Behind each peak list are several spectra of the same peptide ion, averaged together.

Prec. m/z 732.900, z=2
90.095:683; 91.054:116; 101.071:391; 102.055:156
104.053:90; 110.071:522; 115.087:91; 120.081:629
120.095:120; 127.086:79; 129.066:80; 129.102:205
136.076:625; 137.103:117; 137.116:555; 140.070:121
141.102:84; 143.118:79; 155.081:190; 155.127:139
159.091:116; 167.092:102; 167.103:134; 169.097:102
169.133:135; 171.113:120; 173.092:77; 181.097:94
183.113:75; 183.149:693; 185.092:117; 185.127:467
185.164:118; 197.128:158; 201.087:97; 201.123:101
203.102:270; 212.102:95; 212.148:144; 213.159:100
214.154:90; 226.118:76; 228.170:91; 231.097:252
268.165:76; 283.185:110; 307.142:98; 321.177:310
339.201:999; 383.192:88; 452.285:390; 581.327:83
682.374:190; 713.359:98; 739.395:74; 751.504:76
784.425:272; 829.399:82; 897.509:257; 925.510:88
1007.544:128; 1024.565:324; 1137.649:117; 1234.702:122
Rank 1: TEPLQITTELPGR[+10.0083] (0.99)
Molecular formula: C57[13C]6H107N13[15N]4O22; Calculated mass: 1463.7859 Da; From protein: Multidrug efflux pump subunit AcrA (acrA, P0AE06); Residues: 47-59
What each peak is:
90.095:683 unassigned; 91.054:116 unassigned; 101.071:391 Imm-Q; 102.055:156 Imm-E
104.053:90 unassigned; 110.071:522 unassigned; 115.087:91 unassigned; 120.081:629 unassigned
120.095:120 unassigned; 127.086:79 unassigned; 129.066:80 unassigned; 129.102:205 unassigned
136.076:625 unassigned; 137.103:117 unassigned; 137.116:555 unassigned; 140.070:121 unassigned
141.102:84 unassigned; 143.118:79 unassigned; 155.081:190 unassigned; 155.127:139 unassigned
159.091:116 unassigned; 167.092:102 unassigned; 167.103:134 unassigned; 169.097:102 unassigned
169.133:135 unassigned; 171.113:120 unassigned; 173.092:77 unassigned; 181.097:94 unassigned
183.113:75 unassigned; 183.149:693 unassigned; 185.092:117 unassigned; 185.127:467 y1
185.164:118 unassigned; 197.128:158 unassigned; 201.087:97 unassigned; 201.123:101 unassigned
203.102:270 a2; 212.102:95 unassigned; 212.148:144 unassigned; 213.159:100 unassigned
214.154:90 unassigned; 226.118:76 unassigned; 228.170:91 unassigned; 231.097:252 b2
268.165:76 int LPG; 283.185:110 unassigned; 307.142:98 unassigned; 321.177:310 unassigned
339.201:999 y3; 383.192:88 unassigned; 452.285:390 y4; 581.327:83 y5
682.374:190 b6; 713.359:98 unassigned; 739.395:74 unassigned; 751.504:76 unassigned
784.425:272 unassigned; 829.399:82 unassigned; 897.509:257 unassigned; 925.510:88 unassigned
1007.544:128 y9-NH3; 1024.565:324 y9; 1137.649:117 y10; 1234.702:122 y11

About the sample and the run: Sample origin: Escherichia coli. Which fragmentation method? HCD.